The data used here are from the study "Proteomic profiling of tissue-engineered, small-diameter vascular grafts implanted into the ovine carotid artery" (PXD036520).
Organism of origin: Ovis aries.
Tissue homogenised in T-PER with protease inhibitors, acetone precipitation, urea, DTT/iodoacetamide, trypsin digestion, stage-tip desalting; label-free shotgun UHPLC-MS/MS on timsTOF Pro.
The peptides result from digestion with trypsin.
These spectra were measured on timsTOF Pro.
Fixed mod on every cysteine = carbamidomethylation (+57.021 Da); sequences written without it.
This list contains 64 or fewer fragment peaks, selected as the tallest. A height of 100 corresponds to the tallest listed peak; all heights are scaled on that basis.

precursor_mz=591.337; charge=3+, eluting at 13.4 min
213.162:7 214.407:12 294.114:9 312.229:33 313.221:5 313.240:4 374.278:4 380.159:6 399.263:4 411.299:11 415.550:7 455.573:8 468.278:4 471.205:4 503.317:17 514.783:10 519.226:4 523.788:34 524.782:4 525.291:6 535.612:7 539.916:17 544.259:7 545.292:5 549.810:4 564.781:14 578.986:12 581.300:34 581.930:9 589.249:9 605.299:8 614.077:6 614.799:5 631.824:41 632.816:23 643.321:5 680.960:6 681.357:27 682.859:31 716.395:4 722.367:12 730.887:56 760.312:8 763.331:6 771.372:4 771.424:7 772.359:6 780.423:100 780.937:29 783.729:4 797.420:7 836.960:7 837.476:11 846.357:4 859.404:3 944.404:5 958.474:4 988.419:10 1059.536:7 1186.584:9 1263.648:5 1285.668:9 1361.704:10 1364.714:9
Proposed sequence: VLVVVTDGRSQDEVKK
Confidence: secure
Modified residues: none
Formula: C76H134N22O26
Theoretical neutral mass: 1770.9840 Da
Explained intensity: 52%
Cleavages seen: 9 of 15
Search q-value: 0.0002
Residues whose order the peaks leave open: G8-D12, V14-K16
Ion assignments:
mz,ion
213.162,b2
312.229,b3
374.278,y3
399.263,internal VVVT
411.299,b4
503.317,y4
514.783,y9-H2O^2
523.788,y9^2
581.300,y10^2
631.824,y11^2
681.357,y12^2
722.367,y13-NH3^2
730.887,y13^2
771.424,y14-H2O^2
780.423,y14^2
836.960,y15^2
1361.704,y12